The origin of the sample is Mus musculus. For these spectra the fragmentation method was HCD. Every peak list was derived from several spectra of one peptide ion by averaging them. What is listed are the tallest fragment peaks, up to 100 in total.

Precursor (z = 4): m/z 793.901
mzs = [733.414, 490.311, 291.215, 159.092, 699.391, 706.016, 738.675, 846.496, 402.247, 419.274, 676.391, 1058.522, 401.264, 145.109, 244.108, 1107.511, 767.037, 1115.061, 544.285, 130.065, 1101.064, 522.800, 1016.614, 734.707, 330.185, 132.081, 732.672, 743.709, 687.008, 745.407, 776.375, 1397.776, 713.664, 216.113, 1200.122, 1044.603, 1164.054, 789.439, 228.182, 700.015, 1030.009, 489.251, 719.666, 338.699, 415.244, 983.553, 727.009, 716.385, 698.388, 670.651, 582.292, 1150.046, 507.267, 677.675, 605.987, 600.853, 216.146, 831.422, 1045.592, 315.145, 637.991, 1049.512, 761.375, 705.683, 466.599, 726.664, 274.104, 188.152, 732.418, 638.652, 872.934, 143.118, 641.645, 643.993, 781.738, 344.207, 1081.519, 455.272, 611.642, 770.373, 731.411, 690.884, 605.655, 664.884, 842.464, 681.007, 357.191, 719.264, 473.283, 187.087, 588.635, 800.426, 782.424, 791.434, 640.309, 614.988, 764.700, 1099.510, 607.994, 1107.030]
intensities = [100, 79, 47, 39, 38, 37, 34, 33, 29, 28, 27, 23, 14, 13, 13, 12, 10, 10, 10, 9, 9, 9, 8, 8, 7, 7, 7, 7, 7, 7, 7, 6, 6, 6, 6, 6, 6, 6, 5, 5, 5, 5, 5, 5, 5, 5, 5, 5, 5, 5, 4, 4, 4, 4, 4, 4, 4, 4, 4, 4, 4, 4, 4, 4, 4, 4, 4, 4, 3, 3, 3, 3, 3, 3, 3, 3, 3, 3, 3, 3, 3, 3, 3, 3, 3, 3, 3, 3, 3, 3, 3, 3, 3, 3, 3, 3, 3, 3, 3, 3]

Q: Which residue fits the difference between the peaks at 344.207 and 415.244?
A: Measured gap 71.037 versus residue mass 71.037: a match to alanine (A).

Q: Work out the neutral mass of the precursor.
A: 3171.575 Da, the result of (m/z minus 1.00728) times 4.

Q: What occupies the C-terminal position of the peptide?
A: Lysine, written K.

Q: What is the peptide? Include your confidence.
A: [+144.1021]-AAGAELK[+144.1021]DRQS[+79.9663]PSTC[+57.0215]SEGLLGWAQK[+144.1021] (prob. 98%)

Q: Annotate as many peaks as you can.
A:
m/z 145.109: tag ion
m/z 159.092: immonium W
m/z 188.152: a1
m/z 216.113: int(GW-CO)
m/z 216.146: b1
m/z 244.108: int(GW)
m/z 274.104: int(SEG)
m/z 291.215: y1
m/z 315.145: int(GWA)
m/z 330.185: y4-NH3 2+
m/z 338.699: y4 2+
m/z 344.207: b3
m/z 357.191: int(LGW)
m/z 401.264: y2-H2O
m/z 402.247: y2-NH3
m/z 415.244: b4
m/z 419.274: y2
m/z 473.283: y3-NH3
m/z 490.311: y3
m/z 522.800: b8 2+
m/z 544.285: b5
m/z 600.853: b9 2+
m/z 664.884: b10 2+
m/z 676.391: y4
m/z 699.391: b11-H3PO4 2+
m/z 716.385: y5-NH3
m/z 719.666: b17 3+
m/z 733.414: y5
m/z 738.675: b18 3+
m/z 776.375: b19 3+
m/z 791.434: b13-H3PO4 2+
m/z 831.422: b13-H2O 2+
m/z 846.496: y6
m/z 1016.614: y8
m/z 1030.009: b17-H3PO4 2+
m/z 1044.603: b8
m/z 1045.592: b8 M+1
m/z 1058.522: b18-H3PO4 2+
m/z 1107.511: b18 2+
m/z 1115.061: b19-H3PO4 2+
m/z 1164.054: b19 2+
m/z 1200.122: b21-H3PO4 2+
m/z 1397.776: b11-H3PO4

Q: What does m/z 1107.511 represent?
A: The peak at m/z 1107.511 comes from b18 2+, that is, the first 18 residues (AAGAELKDRQSPSTCSEG), charge 2+.

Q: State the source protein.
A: 182 kDa tankyrase-1-binding protein (Tnks1bp1, P58871), residues 703 to 727.

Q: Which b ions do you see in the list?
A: b1, b3, b4, b5, b8, b9, b10, b17, b18 and b19.

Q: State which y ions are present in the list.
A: y1, y2, y3, y4, y5, y6 and y8.